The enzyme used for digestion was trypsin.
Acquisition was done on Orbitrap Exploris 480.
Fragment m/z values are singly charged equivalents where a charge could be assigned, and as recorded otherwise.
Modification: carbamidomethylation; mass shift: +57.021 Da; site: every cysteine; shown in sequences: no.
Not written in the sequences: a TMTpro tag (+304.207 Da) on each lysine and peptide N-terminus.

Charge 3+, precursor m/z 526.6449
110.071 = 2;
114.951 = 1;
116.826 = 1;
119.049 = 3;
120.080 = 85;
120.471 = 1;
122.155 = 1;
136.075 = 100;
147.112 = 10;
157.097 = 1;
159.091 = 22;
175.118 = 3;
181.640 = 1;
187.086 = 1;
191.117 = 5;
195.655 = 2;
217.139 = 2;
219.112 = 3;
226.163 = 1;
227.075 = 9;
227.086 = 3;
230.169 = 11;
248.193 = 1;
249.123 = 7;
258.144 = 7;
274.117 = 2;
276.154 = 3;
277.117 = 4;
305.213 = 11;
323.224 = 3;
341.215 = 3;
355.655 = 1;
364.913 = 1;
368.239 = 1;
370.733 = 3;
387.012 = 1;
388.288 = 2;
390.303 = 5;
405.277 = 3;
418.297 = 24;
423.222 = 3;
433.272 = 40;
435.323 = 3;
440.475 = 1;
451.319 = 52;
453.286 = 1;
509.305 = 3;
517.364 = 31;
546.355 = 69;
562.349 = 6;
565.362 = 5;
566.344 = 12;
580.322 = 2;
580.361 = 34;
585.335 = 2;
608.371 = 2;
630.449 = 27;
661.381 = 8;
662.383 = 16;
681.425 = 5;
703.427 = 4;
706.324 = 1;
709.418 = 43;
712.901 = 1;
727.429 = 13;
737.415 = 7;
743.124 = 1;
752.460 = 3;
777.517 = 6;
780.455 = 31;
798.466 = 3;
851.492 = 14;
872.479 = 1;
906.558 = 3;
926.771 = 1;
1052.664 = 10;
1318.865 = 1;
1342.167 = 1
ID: QLYAAFEK
Certainty: 99%
Modifications: only the fixed ones
Elemental formula: C62[13C]14H118N12[15N]4O19
Precursor error: +1.2 ppm
Backbone bonds with an ion: 7 of 7
Measured neutral mass: 1576.913 Da
Order not fixed by the main ion series: none
Explained peaks: 120.080 is F immonium, 136.075 is Y immonium, 191.117 is internal AF-28, 219.112 is internal AF, 226.163 is y1^2, 249.123 is internal FE-28, 277.117 is internal FE, 305.213 is intact tag, 405.277 is a1, 433.272 is b1, 451.319 is y1, 546.355 is b2, 562.349 is y2-18, 580.361 is y2, 681.425 is a3, 709.418 is b3, 727.429 is y3, 752.460 is a4, 780.455 is b4, 798.466 is y4, 851.492 is b5